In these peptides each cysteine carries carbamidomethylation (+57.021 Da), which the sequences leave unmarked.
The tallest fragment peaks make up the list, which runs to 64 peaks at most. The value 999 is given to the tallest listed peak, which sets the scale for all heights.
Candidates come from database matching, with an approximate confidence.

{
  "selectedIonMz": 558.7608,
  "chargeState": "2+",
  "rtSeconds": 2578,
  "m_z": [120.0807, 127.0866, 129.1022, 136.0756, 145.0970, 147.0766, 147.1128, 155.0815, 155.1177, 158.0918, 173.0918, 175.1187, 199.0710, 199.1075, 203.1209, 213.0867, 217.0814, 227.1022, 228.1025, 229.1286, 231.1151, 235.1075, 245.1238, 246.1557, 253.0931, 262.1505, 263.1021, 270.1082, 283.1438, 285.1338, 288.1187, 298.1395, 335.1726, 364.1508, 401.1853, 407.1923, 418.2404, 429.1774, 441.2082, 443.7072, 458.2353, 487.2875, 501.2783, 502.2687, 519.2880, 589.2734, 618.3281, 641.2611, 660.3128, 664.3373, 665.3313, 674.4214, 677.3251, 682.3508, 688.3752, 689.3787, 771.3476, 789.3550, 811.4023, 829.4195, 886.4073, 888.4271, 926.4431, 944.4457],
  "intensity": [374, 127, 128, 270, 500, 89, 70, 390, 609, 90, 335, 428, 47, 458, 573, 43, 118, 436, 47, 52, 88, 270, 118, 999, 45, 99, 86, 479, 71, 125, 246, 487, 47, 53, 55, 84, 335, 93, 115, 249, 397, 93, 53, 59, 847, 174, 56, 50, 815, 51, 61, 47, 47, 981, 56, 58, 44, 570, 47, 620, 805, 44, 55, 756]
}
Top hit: VMPEAMPDAR - 0.99
Modified residues: none
Formula: C46H77N13O15S2
Theoretical neutral mass: 1115.5104 Da
Intensity explained: 37%
Backbone bonds with an ion: 7 of 9
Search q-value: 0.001
From protein: O-Sialoglycoprotein endopeptidase (yeaZ, Q1LNJ8)
Protein positions: 218-227
Observed mass: 1115.507 Da
Residues the ladder does not order: V1-M2, P7-D8
Interpreted peaks: 246.1557 is y2 | 660.3128 is y6 | 886.4073 is y8 | 203.1209 is a2 | 789.3550 is y7 | 298.1395 is PEA internal | 175.1187 is y1 | 458.2353 is y4 | 443.7072 is y8++ | 589.2734 is y5 | 441.2082 is y4-NH3 | 429.1774 is MPEA internal | 158.0918 is y1-NH3 | 231.1151 is b2 | 229.1286 is y2-NH3 | 641.2611 is PEAMPD internal | 771.3476 is y7-H2O
Likely interfering peptide: ATDFYTGVSR/2 at m/z 558.77, with 173.0918 is b2 | 262.1505 is y2 | 288.1187 is b3 | 418.2404 is y4 | 519.2880 is y5 | 682.3508 is y6 | 829.4195 is y7 | 944.4457 is y8

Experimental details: Sample: Cupriavidus metallidurans CH34. The sample: medium: Tris-buffered mineral salt medium with sodium gluconate. Digest: trypsin. Spectra from Orbitrap Exploris 480, fragmentation method HCD.